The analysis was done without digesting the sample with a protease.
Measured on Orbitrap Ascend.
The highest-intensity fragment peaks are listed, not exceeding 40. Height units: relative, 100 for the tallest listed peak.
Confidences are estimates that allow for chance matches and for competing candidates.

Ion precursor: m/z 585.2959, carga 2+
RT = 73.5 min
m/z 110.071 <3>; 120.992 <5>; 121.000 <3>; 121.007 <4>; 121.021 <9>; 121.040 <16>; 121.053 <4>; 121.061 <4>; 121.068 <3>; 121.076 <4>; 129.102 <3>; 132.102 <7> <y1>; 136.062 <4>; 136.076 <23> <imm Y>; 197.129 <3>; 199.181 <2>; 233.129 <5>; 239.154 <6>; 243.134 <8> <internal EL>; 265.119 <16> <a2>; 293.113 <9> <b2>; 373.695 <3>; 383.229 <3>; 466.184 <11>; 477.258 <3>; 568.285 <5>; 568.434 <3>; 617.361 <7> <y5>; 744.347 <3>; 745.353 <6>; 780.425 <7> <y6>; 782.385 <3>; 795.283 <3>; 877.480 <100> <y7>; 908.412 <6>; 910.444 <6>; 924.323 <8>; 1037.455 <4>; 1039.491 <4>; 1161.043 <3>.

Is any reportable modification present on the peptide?
No modifications to list.

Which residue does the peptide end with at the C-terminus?
Leucine or isoleucine (L/I)

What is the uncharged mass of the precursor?
Computed: 1168.577 Da. Method: (m/z − 1.00728) × 2.

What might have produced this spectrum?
{"YEPYSRELL": "near certain, 99%"}

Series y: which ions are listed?
y1, y5, y6 and y7.